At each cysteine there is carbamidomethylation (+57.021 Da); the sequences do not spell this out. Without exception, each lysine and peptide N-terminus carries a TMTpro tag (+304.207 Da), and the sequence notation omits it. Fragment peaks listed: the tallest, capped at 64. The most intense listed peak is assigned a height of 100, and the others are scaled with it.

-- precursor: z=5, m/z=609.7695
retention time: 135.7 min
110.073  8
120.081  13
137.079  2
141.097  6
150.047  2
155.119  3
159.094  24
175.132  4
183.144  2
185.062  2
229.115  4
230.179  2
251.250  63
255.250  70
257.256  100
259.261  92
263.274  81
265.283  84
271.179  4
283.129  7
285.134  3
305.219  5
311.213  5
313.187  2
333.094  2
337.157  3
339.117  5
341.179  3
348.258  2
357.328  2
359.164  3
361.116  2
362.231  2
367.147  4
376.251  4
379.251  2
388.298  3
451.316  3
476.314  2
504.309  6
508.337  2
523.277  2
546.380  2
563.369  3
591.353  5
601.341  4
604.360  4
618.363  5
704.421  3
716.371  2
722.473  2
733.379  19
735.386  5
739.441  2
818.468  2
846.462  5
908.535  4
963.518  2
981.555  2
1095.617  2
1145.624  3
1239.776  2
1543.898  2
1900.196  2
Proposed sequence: AQNDLIWNIKDELKK [fairly confident, 90%]
PTMs: only the fixed ones
Molecular formula: C114[13C]28H234N26[15N]8O37
Monoisotopic mass: 3043.8176 Da
Mass error: -2.1 ppm
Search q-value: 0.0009
Residues whose order the peaks leave open: N3-D4, I6-W7, N8-K14
Annotated peaks:
Imm-W: 159.094
b4+: 733.379
b2+: 504.309
b5+: 846.462
b1+: 376.251
y1+: 451.316
b7+: 1145.624
y8+: 1900.196
a1+: 348.258
a2+: 476.314
a5+: 818.468

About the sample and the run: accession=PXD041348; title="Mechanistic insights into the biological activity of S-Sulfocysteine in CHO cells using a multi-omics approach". This sample is of Cricetulus griseus origin. Recorded for this sample: run type: fraction series; strain: CHO-K1 GS; material: cells; extract: tryptic peptides, high pH reversed-phase fraction; fraction: fraction 4. The proteins had been digested by trypsin. Spectra from timsTOF Pro.